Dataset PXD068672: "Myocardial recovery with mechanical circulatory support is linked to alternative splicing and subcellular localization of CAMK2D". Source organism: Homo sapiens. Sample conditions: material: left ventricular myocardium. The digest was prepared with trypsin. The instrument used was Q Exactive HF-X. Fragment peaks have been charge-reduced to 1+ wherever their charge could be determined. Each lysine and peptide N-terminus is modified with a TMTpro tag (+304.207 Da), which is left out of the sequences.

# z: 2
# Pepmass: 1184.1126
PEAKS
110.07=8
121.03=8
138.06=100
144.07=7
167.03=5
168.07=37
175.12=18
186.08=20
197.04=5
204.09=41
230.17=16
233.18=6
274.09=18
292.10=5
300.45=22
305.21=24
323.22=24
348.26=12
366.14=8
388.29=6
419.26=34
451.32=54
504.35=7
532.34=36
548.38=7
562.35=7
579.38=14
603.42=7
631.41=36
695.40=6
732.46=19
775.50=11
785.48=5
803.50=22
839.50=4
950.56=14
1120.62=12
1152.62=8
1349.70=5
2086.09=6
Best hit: NLVTAFSNM(ox)DDM(ox)LQK (99%)
Chemical formula: C89[13C]14H169N21[15N]4O33S2 | Calculated mass: 2366.2107 Da | Backbone bonds with an ion: 9 of 14 | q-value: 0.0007 | From protein: Collagen alpha-1(XV) chain (COL15A1, P39059) | Species: Homo sapiens
Peak identities:
451.32	y_1 +K
579.38	y_2 +Q
839.50	y_4 +M(ox)L
419.26	b_1 +N
532.34	b_2 +L
631.41	b_3 +V
732.46	b_4 +T
803.50	b_5 +A
950.56	b_6 +F
562.35	y_2-NH3
785.48	b_5-H2O
1349.70	b_10-CH4SO
504.35	a_2
603.42	a_3
775.50	a_5
305.21	cleaved tag